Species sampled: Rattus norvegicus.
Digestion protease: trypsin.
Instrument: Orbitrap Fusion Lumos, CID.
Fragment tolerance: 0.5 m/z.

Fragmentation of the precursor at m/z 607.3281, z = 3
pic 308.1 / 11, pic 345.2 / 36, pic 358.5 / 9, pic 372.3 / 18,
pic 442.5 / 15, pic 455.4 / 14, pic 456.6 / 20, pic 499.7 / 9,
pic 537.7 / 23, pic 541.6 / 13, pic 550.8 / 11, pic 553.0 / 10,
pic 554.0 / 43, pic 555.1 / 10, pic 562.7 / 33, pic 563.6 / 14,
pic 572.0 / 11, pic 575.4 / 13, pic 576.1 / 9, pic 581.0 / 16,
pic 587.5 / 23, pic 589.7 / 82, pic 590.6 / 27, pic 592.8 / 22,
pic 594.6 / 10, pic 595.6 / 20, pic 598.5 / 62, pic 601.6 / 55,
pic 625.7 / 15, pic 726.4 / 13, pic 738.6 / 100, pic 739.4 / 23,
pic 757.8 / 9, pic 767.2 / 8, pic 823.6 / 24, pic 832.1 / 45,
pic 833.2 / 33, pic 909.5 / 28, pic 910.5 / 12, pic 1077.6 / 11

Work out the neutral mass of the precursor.
That works out to 1818.962 Da: (m/z − 1.00728) × 3.

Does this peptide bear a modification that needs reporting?
Yes, list a TMT 6/10/11-plex tag on the N-terminus.

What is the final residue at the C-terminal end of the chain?
R = arginine.

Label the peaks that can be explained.
y(8) 909.5
y(8)^2+ 455.4
y(10) 1077.6
y(13)^2+ 738.6
b(1) 345.2
b(3)^2+ 308.1
b(6)^2+ 456.6
b(12)^2+ 767.2
b(13)^2+ 823.6
b(4)-NH3 726.4
b(12)-H2O^2+ 757.8
b(4)^2+ or y(3)-NH3 372.3
y(8) 13C 910.5

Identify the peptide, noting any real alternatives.
1) (tmt)-DNRQPAPGHQTTLR - 99%

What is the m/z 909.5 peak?
The ion y(8) gives the peak at m/z 909.5; it corresponds to the last 8 residues (PGHQTTLR), charge 1+.

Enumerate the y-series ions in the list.
y8, y10 and y13.